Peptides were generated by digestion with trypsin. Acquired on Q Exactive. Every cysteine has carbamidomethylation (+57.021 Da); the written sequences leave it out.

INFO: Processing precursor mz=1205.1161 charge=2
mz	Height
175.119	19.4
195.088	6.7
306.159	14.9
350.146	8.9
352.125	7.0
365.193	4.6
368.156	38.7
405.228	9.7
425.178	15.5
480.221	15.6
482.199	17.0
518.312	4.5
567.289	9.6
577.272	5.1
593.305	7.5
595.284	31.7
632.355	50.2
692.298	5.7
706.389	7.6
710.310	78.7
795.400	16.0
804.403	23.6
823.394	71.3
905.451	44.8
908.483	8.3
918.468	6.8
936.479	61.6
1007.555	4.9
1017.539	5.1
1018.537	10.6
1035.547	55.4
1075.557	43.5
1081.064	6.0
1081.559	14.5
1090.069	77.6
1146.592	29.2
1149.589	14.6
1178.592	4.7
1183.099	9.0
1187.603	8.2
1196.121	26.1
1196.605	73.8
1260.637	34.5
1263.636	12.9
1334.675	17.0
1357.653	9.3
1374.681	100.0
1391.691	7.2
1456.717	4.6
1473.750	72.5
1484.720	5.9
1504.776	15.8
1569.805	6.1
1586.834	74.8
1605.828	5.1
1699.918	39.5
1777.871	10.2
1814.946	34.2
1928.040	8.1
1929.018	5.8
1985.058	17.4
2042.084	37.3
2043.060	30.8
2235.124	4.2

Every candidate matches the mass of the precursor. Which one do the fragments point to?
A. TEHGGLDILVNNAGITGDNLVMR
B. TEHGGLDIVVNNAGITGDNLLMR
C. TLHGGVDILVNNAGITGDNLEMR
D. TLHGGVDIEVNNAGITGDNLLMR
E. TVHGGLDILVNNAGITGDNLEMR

Final answer: A, TEHGGLDILVNNAGITGDNLVMR. Number of matched b and y ions: 36 for A, 16 for B, 3 for C, 3 for D and 3 for E.

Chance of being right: 99%
Fragment annotation:
y1: 175.12
HG internal: 195.09
y2: 306.16
b3-H2O: 350.15
HGGL internal: 365.19
b3: 368.16
y3: 405.23
b4: 425.18
b5: 482.20
y4: 518.31
a6: 567.29
b6-H2O: 577.27
b6: 595.28
y5: 632.36
b7-H2O: 692.30
b7: 710.31
a8: 795.40
y7: 804.40
b8: 823.39
y8: 905.45
a9: 908.48
b9-H2O: 918.47
b9: 936.48
a10: 1007.56
b10-H2O: 1017.54
y9: 1018.54
b10: 1035.55
y10: 1075.56
y21-H2O 2+: 1081.06
y21-NH3 2+: 1081.56
y21 2+: 1090.07
y11: 1146.59
b11: 1149.59
prec-NH3 2+: 1196.61
y12: 1260.64
b12: 1263.64
b13: 1334.68
y13-NH3: 1357.65
y13: 1374.68
b14: 1391.69
y14-NH3: 1456.72
y14: 1473.75
b15: 1504.78
y15-NH3: 1569.81
y15: 1586.83
b16: 1605.83
y16: 1699.92
b18: 1777.87
y17: 1814.95
y18: 1928.04
y18 M+1: 1929.02
y19: 1985.06
y20: 2042.08
y20 M+1: 2043.06
b22: 2235.12